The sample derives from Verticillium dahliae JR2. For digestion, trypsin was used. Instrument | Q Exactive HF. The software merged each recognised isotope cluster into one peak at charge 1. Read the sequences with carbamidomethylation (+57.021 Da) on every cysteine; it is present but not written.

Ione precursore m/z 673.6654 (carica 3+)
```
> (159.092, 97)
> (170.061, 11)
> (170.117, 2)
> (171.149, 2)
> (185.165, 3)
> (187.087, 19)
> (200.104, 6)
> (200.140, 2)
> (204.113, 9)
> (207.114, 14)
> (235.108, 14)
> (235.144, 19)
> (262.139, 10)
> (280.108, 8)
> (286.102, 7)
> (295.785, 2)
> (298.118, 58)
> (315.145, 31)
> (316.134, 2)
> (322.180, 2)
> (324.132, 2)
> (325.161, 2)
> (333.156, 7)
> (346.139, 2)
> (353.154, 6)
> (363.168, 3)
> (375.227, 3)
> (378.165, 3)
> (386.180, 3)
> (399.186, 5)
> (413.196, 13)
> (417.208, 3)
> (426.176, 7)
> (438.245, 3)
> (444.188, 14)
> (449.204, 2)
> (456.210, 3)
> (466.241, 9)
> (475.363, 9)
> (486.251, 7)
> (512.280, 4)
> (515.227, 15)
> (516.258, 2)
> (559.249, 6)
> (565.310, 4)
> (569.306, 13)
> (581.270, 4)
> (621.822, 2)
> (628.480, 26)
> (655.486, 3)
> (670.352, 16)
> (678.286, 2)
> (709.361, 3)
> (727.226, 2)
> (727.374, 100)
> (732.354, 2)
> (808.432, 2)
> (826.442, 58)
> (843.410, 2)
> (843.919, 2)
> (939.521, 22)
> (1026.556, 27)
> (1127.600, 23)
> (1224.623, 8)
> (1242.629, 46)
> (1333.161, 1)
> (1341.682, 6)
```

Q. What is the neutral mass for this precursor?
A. 2017.974 Da, i.e. (m/z − 1.00728) × 3.

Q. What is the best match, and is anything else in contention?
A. (ac)-SWQAYVDTSLVGTGHIDK
Chance of being right: 99%
Close rivals: nothing close

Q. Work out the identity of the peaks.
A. 262.14 (y2); 375.23 (y3); 512.28 (y4); 569.31 (y5); 670.35 (y6); 727.37 (y7); 826.44 (y8); 939.52 (y9); 1026.56 (y10); 1127.60 (y11); 1242.63 (y12); 621.82 (y12 2+); 1341.68 (y13); 316.13 (b2); 444.19 (b3); 515.23 (b4); 678.29 (b5); 709.36 (y7-H2O); 808.43 (y8-H2O); 1224.62 (y12-H2O); 843.92 (y16-NH3 2+); 298.12 (b2-H2O); 426.18 (b3-H2O); 200.10 (internal QA); 207.11 (internal AY-CO); 235.11 (internal AY); 315.15 (internal WQ); 353.15 (internal GTGH); 363.17 (internal QAY); 378.17 (internal YVD); 386.18 (internal WQA); 449.20 (internal AYVD); 159.09 (immonium W)

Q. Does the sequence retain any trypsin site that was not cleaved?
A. Count: 0.

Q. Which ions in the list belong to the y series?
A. y2, y3, y4, y5, y6, y7, y8, y9, y10, y11, y12 and y13.